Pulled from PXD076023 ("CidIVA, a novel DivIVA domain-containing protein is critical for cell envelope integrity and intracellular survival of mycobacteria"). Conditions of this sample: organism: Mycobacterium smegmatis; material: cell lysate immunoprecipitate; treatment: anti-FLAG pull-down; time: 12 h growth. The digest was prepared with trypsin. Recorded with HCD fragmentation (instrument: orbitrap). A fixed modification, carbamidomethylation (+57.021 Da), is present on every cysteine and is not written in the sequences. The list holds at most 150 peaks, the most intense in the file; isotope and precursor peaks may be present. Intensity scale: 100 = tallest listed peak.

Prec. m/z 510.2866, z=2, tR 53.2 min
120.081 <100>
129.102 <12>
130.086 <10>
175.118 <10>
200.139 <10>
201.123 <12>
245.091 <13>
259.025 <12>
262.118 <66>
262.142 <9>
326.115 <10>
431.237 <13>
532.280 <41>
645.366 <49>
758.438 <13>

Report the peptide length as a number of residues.
9 residues.

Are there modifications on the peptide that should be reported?
No.

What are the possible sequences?
FNILTAQGR, probability 99%

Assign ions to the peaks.
| m/z | ion |
|---|---|
| 120.081 | Imm-F |
| 175.118 | y1 |
| 245.091 | b2-NH3 |
| 262.118 | b2 |
| 431.237 | y4 |
| 532.280 | y5 |
| 645.366 | y6 |
| 758.438 | y7 |